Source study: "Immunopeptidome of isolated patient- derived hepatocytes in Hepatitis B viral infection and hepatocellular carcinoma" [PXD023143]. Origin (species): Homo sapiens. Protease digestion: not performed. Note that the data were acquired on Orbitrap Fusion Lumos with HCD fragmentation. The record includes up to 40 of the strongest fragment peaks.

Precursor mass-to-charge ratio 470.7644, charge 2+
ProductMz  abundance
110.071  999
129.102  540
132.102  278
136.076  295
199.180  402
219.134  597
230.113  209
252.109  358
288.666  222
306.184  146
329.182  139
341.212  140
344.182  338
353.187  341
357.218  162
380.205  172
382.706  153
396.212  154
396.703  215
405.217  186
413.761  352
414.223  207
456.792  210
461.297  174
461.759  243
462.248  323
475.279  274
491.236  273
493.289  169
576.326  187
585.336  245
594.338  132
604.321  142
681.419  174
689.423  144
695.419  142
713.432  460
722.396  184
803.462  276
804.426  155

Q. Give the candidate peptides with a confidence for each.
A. HNKITQSL
Confidence: very high

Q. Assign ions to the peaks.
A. immonium H 110.071, y1 132.102, y2 219.134, internal TQ 230.113, b2 252.109, b5-H2O^2+ 288.666, y3-H2O 329.182, b6-NH3^2+ 353.187, b3 380.205, b7-H2O^2+ 396.212, b7-NH3^2+ 396.703, b7^2+ 405.217, parent-H2O^2+ 461.759, parent-NH3^2+ 462.248, b4-H2O 475.279, b4 493.289, b5-H2O 576.326, b5 594.338, y6 689.423, b6 722.396, y7 803.462